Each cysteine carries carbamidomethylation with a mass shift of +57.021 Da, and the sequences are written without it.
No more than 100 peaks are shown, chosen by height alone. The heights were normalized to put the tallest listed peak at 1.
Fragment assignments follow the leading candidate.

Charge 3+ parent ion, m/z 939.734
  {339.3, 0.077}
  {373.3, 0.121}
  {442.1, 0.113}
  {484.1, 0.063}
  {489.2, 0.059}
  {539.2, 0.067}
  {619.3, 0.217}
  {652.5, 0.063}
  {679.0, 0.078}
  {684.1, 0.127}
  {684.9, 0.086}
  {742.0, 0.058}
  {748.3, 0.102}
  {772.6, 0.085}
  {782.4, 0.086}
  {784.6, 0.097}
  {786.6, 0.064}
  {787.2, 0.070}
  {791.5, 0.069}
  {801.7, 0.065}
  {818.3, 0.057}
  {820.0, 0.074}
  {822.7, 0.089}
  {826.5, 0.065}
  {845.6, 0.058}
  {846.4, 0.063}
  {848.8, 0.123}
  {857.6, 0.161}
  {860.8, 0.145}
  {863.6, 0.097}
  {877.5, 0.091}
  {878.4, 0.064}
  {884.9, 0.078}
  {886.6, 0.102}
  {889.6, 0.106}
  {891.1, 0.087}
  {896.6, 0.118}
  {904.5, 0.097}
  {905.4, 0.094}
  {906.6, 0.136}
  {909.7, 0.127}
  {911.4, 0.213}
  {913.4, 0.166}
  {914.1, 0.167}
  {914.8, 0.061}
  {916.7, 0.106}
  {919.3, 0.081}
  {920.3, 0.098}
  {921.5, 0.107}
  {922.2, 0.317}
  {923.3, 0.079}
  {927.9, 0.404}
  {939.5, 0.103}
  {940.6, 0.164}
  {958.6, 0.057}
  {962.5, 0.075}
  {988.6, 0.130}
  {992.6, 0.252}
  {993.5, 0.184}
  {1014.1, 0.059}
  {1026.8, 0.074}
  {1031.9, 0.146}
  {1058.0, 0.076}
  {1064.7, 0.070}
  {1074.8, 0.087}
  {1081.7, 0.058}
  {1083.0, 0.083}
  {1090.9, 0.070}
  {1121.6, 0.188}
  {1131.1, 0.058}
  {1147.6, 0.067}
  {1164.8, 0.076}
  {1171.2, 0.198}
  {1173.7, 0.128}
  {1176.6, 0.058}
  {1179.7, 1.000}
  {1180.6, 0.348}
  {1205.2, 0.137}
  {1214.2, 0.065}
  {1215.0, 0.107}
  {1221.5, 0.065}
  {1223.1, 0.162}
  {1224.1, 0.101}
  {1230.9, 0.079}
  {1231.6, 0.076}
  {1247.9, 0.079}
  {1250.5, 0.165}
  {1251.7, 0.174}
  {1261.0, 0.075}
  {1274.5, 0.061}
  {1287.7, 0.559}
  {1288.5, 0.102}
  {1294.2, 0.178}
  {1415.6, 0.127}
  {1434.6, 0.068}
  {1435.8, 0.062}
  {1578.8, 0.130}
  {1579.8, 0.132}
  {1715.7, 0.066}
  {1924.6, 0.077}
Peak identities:
m/z 373.3: y3
m/z 539.2: b5-H2O
m/z 619.3: y5
m/z 652.5: b6-H2O
m/z 748.3: y6
m/z 784.6: b14++
m/z 848.8: b15++
m/z 877.5: y7
m/z 878.4: y7 isotope
m/z 904.5: b16-H2O++
m/z 913.4: b16++
m/z 920.3: y15++
m/z 988.6: y16++
m/z 992.6: y8
m/z 993.5: y8 isotope
m/z 1074.8: y18++
m/z 1090.9: b19-H2O++
m/z 1121.6: y9
m/z 1131.1: y19++
m/z 1173.7: b20++
m/z 1176.6: b11-H2O
m/z 1179.7: y20++
m/z 1214.2: b21-H2O++
m/z 1223.1: b21++
m/z 1250.5: y10
m/z 1287.7: b22++
m/z 1294.2: y22++
m/z 1434.6: b13-H2O
m/z 1435.8: b13-H2O isotope
Candidate sequences:
  ETQTPLATHQSEEDEEDEEM(ox)VEPK	99%
Modified residues: oxidation on M20 | Theoretical neutral mass: 2816.1818 Da | Intensity explained: 39% | Protein match: Cytoplasmic dynein 1 intermediate chain 1 (Dync1i1, O88485) | Position in protein: 152-175

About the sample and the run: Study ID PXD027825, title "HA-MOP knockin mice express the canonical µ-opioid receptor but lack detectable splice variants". Species: Mus musculus. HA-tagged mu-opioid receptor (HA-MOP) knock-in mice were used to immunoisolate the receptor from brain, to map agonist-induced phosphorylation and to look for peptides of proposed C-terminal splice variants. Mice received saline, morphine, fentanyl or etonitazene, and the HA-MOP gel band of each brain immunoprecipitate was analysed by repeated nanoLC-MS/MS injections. Recorded for this sample: material: brain HA immunoprecipitate, HA-MOP gel band; genotype: HA-MOP knock-in (HA-tagged Oprm1); treatment: morphine; dose: 30 mg/kg i.p; time: 30 min; extract: anti-HA immunoprecipitation, in-gel tryptic digest. The proteins underwent trypsin digestion. Measured on LTQ Orbitrap Velos (CID). Low-resolution MS/MS; allow 0.5 m/z on fragment masses.